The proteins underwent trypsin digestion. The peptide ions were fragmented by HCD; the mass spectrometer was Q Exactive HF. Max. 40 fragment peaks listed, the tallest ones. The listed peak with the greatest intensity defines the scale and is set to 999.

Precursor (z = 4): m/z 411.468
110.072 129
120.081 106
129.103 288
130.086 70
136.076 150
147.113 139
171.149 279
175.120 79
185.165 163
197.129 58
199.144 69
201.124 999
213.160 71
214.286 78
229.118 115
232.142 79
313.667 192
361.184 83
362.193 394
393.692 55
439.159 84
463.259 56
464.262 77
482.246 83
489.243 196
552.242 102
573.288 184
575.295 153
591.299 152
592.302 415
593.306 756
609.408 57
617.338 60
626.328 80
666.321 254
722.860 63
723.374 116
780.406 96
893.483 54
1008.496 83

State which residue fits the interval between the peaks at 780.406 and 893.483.
Between the peaks lies a gap of 113.077, matching leucine or isoleucine (L/I), for which the residue mass is 113.084.

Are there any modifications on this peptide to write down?
The answer is no.

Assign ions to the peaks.
y1	175.120
y2	232.142
y3	361.184
y4	489.243
y5	617.338
y6	780.406
y7	893.483
y8	1008.496
y9++	573.288
y11++	666.321
y12++	722.860
y12+++	482.246
b2	199.144
a2	171.149
internal-GEHD	439.159
immonium H	110.072
immonium Y	136.076

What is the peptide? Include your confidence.
VVLGEHDIYKQEGR
Assignment confidence: 0.99

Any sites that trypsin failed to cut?
The sequence shows 1: after K10.

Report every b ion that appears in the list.
b2.

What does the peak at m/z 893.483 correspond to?
m/z 893.483 is labelled y7, which refers to the last 7 residues (IYKQEGR), charge 1+.

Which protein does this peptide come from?
pancreatic elastase (cela1.6, Q6AZC0), residues 84 to 97.